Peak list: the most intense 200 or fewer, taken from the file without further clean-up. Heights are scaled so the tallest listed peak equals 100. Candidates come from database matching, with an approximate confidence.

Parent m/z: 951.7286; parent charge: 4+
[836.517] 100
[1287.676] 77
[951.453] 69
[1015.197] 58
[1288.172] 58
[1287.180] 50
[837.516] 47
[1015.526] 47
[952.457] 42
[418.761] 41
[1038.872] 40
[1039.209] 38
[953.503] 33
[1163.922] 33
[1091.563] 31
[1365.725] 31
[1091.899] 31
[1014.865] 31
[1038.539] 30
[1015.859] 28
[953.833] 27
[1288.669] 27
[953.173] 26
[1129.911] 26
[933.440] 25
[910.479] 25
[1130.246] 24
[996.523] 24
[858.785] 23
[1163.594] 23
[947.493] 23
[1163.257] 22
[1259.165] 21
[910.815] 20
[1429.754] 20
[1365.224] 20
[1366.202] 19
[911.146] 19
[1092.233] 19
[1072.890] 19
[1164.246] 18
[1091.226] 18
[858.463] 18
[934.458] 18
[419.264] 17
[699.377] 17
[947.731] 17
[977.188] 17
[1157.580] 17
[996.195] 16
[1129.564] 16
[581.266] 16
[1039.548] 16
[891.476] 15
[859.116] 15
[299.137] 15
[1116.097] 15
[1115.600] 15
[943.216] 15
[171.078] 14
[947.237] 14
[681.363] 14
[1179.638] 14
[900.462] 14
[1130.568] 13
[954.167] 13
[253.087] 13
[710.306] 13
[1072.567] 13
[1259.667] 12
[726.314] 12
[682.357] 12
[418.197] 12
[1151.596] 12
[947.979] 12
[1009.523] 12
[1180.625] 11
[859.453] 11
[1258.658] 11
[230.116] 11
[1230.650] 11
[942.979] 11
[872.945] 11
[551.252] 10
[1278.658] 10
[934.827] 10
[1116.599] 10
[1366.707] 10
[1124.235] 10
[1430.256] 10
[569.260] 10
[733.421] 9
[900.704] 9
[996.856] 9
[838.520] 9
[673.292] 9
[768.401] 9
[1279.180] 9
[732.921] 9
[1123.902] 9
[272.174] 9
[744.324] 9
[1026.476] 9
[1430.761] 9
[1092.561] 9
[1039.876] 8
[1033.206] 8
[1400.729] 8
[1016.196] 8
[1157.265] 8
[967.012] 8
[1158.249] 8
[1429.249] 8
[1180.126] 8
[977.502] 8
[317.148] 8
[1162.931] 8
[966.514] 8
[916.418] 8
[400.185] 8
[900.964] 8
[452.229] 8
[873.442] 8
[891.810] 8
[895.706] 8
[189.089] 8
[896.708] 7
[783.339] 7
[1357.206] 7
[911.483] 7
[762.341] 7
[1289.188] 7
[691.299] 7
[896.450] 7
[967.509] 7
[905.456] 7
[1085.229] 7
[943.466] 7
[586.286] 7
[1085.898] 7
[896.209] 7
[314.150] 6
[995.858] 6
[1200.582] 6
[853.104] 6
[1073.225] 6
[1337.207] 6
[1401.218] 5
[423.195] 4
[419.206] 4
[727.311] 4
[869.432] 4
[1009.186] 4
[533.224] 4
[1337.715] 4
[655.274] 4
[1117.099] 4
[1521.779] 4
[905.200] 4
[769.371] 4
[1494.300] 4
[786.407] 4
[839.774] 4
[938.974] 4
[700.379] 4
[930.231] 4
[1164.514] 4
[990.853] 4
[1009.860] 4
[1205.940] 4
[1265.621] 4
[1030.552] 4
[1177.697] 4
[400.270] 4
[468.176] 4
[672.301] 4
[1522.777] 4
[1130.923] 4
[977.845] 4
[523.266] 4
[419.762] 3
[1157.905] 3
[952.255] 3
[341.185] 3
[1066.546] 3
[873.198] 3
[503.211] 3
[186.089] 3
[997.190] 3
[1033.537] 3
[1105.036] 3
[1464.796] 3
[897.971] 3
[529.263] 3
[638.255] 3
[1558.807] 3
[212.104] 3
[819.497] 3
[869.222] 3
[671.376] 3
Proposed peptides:
1. STQTN[+0.9840]GTAGGAGAGVGGTGAGLQHSQDSSLNQVPPNKKPR - fairly high
Modified residues: deamidation on N5; Mass error: +7.1 ppm; Matched intensity: 58%; Bond coverage: 23 of 39; Protein: Cyclin-dependent kinase 19 (CDK19, Q9BWU1); Residues: 402-441; Stretches of unproven order: S1-T2, G6-T7, G10-A11, G17-T18, G19-A20, G21-L22, S25-D27, S28-L30, N31-V33, P34-K37, P39-R40
Assigned peaks: y2 = 272.174, y3 = 400.270, y7 = 836.517, y7(2+) = 418.761, y10 = 1177.697, y13(2+) = 732.921, y16(2+) = 897.971, y17(2+) = 966.514, y18(2+) = 1030.552, y20(2+) = 1115.600, y22(2+) = 1179.638, y24(2+) = 1258.658, y25(2+) = 1287.180, y25(3+) = 858.463, y26(3+) = 891.476, y27(2+) = 1365.224, y27(3+) = 910.479, y28(2+) = 1400.729, y29(2+) = 1429.249, y31(3+) = 995.858, y32(2+) = 1521.779, y32(3+) = 1014.865, y33(3+) = 1038.539, y35(3+) = 1091.226, y36(3+) = 1129.564, y37(3+) = 1163.257, y38(3+) = 1205.940, b2 = 189.089, b3 = 317.148, b4 = 418.197, b5 = 533.224, b7 = 691.299, b8 = 762.341, y7-NH3 = 819.497, y25-NH3(2+) = 1278.658, b2-H2O = 171.078, b3-H2O = 299.137, b4-H2O = 400.185, b7-H2O = 673.292, b8-H2O = 744.324, parent-H2O(4+) = 947.237, int. AGG = 186.089, int. PN = 212.104, int. TQ = 230.116, y7(2+) 13C = 419.264, y7(2+) 13C2 = 419.762, y13(2+) 13C = 733.421, y7 13C = 837.516, y7 13C2 = 838.520, y26(3+) 13C = 891.810, y27(3+) 13C = 910.815, y27(3+) 13C2 = 911.146, y27(3+) 13C3 = 911.483, parent-H2O(4+) 13C = 947.493, y17(2+) 13C = 967.012, y17(2+) 13C2 = 967.509, y31(3+) 13C = 996.195, y31(3+) 13C2 = 996.523, y31(3+) 13C3 = 996.856, y32(3+) 13C = 1015.197, y32(3+) 13C2 = 1015.526, y32(3+) 13C3 = 1015.859, y33(3+) 13C = 1038.872, y33(3+) 13C2 = 1039.209, y33(3+) 13C3 = 1039.548, y35(3+) 13C = 1091.563, y35(3+) 13C2 = 1091.899, y35(3+) 13C3 = 1092.233, y20(2+) 13C = 1116.097, y20(2+) 13C2 = 1116.599, y20(2+) 13C3 = 1117.099, y37(3+) 13C = 1163.594, y37(3+) 13C2 = 1163.922, y37(3+) 13C3 = 1164.246, y24(2+) 13C = 1259.165, y24(2+) 13C2 = 1259.667, y25(2+) 13C = 1287.676, y25(2+) 13C2 = 1288.172, y25(2+) 13C3 = 1288.669, y27(2+) 13C = 1365.725, y29(2+) 13C = 1429.754, y29(2+) 13C2 = 1430.256, y29(2+) 13C3 = 1430.761

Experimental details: organism=Homo sapiens. Fragmentation technique: HCD.